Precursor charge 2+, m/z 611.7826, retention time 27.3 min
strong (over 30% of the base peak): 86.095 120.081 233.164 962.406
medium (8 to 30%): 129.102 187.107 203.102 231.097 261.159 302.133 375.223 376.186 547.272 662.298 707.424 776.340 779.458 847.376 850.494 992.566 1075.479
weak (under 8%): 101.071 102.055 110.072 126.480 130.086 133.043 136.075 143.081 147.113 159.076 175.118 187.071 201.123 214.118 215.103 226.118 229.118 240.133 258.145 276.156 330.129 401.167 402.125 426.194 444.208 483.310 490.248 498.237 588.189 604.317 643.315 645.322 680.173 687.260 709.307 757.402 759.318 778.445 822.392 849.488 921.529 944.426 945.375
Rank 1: FLN[Deamidated]ANDGDVEK
Certainty: secure, 99%
Other contenders: n/a
PTMs: deamidation on N3
Matched intensity: 75%
Bonds covered: 10 of 10
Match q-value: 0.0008
Organism: Sordaria macrospora
Fragment ions: 147.11 (y1) | 276.16 (y2) | 375.22 (y3) | 490.25 (y4) | 547.27 (y5) | 662.30 (y6) | 776.34 (y7) | 847.38 (y8) | 962.41 (y9) | 1075.48 (y10) | 261.16 (b2) | 376.19 (b3) | 129.10 (y1-H2O) | 130.09 (y1-NH3) | 258.15 (y2-H2O) | 759.32 (y7-NH3) | 945.38 (y9-NH3) | 233.16 (a2) | 159.08 (int. N[Deamidated]A-CO) | 187.07 (int. N[Deamidated]A) | 187.11 (int. DV-CO) | 201.12 (int. LN[Deamidated]-CO) | 215.10 (int. DV) | 229.12 (int. LN[Deamidated]) | 401.17 (int. GDVE) | 402.13 (int. NDGD) | 86.10 (imm(L/I)) | 102.06 (imm(E)) | 120.08 (imm(F))

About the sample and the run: Organism: Sordaria macrospora. Sample conditions: strain: R19027 (wild type); genotype: wild type; genome: PRJNA391581; material: mycelium; time: 7 days; medium: BMM liquid medium; method: trypsin digestion, pH 8. Digestion was done with trypsin.